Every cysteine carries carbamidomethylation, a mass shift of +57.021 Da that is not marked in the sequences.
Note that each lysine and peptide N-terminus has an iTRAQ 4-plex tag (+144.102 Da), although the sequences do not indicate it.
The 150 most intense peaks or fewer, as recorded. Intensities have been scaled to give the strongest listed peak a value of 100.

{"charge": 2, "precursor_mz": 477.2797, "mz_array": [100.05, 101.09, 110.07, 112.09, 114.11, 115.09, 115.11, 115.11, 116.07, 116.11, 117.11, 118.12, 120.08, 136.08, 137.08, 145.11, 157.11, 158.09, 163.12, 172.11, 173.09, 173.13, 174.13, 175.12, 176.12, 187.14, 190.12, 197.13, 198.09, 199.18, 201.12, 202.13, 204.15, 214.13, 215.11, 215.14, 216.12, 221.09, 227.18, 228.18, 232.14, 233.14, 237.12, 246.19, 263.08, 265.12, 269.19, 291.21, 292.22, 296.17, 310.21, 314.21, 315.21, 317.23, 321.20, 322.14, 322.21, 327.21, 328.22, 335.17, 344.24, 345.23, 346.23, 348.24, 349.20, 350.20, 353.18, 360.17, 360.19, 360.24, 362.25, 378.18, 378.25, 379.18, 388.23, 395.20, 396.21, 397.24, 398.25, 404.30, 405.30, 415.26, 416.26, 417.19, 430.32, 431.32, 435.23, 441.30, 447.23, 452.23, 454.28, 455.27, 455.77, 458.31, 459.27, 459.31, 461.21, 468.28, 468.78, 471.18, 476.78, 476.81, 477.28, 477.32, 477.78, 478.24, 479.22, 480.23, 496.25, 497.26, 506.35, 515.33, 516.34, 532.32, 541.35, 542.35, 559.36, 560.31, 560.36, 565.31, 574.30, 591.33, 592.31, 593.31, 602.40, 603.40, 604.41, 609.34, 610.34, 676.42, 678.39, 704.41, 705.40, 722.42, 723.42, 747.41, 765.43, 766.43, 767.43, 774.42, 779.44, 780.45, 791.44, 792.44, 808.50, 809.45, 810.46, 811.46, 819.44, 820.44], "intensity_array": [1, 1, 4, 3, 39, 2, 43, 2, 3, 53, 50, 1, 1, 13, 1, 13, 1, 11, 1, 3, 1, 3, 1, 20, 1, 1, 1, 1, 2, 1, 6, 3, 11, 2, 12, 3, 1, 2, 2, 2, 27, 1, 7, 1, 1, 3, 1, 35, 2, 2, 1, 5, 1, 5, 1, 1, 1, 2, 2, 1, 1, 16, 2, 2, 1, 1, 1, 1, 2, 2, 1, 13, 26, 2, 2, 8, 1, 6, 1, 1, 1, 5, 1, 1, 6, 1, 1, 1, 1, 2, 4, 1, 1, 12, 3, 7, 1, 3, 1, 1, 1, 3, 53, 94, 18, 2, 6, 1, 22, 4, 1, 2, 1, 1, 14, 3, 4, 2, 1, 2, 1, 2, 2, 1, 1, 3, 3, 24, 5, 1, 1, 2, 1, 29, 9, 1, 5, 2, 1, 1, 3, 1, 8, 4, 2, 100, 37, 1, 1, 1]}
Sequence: SLLTYGR
Confidence in the match: 0.99
Could also be: n/a
Elemental formula: C40[13C]3H72N11[15N]O12; Calculated mass: 952.5464 Da; Matched intensity: 58%; Source protein: Cytochrome b-c1 complex subunit 1, mitochondrial (Uqcrc1, Q9CZ13); Protein positions: 416-422; Stretches of unproven order: none
Marked peaks:
mz,ion
116.11,reporter
477.28,p^2
117.11,reporter
115.11,reporter
114.11,reporter
722.42,b5
232.14,b1
609.34,y5
496.25,y4
175.12,y1
477.78,p^2 iso1
345.23,b2
541.35,b4-H2O
378.18,y3-NH3
145.11,intact tag
136.08,immonium Y
215.11,y2-NH3
458.31,b3
158.09,y1-NH3
204.15,a1
723.42,b5 iso1
395.20,y3
237.12,int(TY-CO)
430.32,a3
479.22,y4-NH3
610.34,y5 iso1
317.23,a2
497.26,y4 iso1
559.36,b4
265.12,int(TY)
112.09,immonium R-NH3
779.44,b6
468.28,p-H2O^2
215.14,int(LT)
542.35,b4-H2O iso1
214.13,y2-H2O
592.31,y5-NH3
328.22,int(LLT)
221.09,int(YG)
115.11,reporter
379.18,y3-NH3 iso1
591.33,y5-H2O
704.41,b5-H2O
227.18,int(LL)
346.23,b2 iso1
478.24,y4-H2O
327.21,b2-H2O
322.14,int(TYG)
310.21,int(LLT-H2O)
157.11,y1-H2O
468.78,p-H2O^2 iso1
199.18,int(LL-CO)
233.14,b1 iso1
431.32,a3 iso1
118.12,reporter iso1
705.40,y6-NH3
197.13,int(LT-H2O)
396.21,y3 iso1
480.23,y4-NH3 iso1
187.14,int(LT-CO)
780.45,b6 iso1
176.12,y1 iso1
137.08,immonium Y iso1
593.31,y5-NH3 iso1
560.36,b4 iso1
216.12,y2-NH3 iso1

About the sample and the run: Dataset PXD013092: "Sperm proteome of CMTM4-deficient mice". The sample material stems from Mus musculus. Sample details: material: sperm; itraq mix: Cmtm4 knockout and wild type. enzyme=trypsin. Measured on Q Exactive.